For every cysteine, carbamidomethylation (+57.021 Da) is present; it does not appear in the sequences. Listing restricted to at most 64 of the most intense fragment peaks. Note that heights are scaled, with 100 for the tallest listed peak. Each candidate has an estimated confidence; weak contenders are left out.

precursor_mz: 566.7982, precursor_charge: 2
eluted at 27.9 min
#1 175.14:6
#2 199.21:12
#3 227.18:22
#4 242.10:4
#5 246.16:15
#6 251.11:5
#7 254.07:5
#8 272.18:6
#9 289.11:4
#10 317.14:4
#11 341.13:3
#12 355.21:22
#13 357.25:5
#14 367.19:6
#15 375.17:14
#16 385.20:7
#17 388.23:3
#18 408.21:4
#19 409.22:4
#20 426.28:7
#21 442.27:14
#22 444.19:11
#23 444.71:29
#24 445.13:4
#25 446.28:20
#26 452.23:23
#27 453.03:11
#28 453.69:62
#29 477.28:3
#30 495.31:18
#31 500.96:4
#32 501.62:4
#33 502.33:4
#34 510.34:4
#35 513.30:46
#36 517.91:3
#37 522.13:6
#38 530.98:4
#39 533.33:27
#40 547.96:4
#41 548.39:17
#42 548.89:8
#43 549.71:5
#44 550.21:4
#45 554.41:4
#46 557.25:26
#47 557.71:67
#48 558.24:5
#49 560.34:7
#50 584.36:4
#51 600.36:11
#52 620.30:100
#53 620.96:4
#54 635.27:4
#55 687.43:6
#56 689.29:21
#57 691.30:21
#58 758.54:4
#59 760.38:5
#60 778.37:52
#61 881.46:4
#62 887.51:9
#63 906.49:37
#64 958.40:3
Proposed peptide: LLQSASSAEAR
Match confidence: 0.99
Alternative assignments: none found
Mods: none
Molecular formula: C46H81N15O18
Mass error: -5.8 ppm
Matched intensity: 72%
Source protein: Protein kinase domain-containing protein (AB1Y20_014837, A0AB34JYM4)
Species: Prymnesium parvum
Measured neutral mass: 1131.582 Da
Order taken from the database: none
Peak identities:
  175.14 y(1)
  199.21 a(2)
  227.18 b(2)
  246.16 y(2)
  355.21 b(3)
  357.25 y(3)-H2O
  375.17 y(3)
  442.27 b(4)
  444.71 y(9)-H2O^2+
  446.28 y(4)
  453.69 y(9)^2+
  495.31 b(5)-H2O
  510.34 y(10)^2+
  513.30 b(5)
  533.33 y(5)
  557.71 precursor-H2O^2+
  600.36 b(6)
  620.30 y(6)
  687.43 b(7)
  691.30 y(7)
  758.54 b(8)
  760.38 y(8)-H2O
  778.37 y(8)
  887.51 b(9)
  906.49 y(9)
  958.40 b(10)

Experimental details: The analysed material came from Prymnesium parvum. Sample conditions: strain: 12B1; material: lyophilized cell pellet; extract: tryptic peptides (urea/SDS lysate). The digestion used trypsin. Instrument: Orbitrap Fusion; fragmentation: CID. The fragment scans are low resolution (about ±0.5 m/z).